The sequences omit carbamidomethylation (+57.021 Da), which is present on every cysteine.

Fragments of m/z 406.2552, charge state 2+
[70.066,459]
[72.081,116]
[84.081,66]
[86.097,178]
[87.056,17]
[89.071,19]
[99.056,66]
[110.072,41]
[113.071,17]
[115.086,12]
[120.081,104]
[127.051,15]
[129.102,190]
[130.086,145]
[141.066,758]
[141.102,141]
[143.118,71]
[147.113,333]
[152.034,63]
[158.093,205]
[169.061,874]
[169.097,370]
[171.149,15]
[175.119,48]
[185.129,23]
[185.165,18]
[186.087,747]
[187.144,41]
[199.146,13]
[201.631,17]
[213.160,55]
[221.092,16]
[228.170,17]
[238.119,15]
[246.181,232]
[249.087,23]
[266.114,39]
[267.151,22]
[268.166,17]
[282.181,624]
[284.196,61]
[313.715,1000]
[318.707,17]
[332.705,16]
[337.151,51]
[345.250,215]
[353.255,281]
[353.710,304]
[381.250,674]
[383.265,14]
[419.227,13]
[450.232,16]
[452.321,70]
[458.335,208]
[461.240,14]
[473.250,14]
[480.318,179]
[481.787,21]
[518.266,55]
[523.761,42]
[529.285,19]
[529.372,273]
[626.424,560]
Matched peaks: 147.113 y1 +K | 246.181 y2 +V | 345.250 y3 +V | 458.335 y4 +L | 529.372 y5 +A | 626.424 y6 +P | 313.715 y6^2+ | 186.087 b2 +AN | 129.102 y1-H2O | 130.086 y1-NH3 | 228.170 y2-H2O | 169.061 b2-NH3 | 266.114 b3-NH3 | 337.151 b4-NH3 | 450.232 b5-NH3 | 158.093 a2 | 141.102 int(PA-CO) | 169.097 int(PA) | 171.149 int(VV-CO) | 185.129 int(AL) | 185.165 int(LV-CO) | 199.146 int(VV) | 213.160 int(LV) | 282.181 int(PAL) | 284.196 int(ALV) | 381.250 int(PALV) | 383.265 int(ALVV) | 480.318 int(PALVV) | 70.066 immonium P | 72.081 immonium V | 84.081 immonium K-NH3 | 86.097 immonium L/I | 87.056 immonium N
Peptide candidates: {"ANPALVVK": 0.99}
Modified residues: none
Molecular formula: C37H66N10O10
Calculated mass: 810.4963 Da
Error: -0.6 ppm
Intensity explained: 78%
Backbone bonds with an ion: 6 of 7
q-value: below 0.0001
Protein match: Large ribosomal subunit protein uL10 (rplJ, Q0RRT3)
Taxon: Frankia alni
Residues the ladder does not order: A1-N2

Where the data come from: This one is from Frankia alni ACN14a. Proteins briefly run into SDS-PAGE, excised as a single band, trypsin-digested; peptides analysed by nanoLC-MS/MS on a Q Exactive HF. Sample conditions: strain: ACN14a. Proteins were proteolysed with trypsin.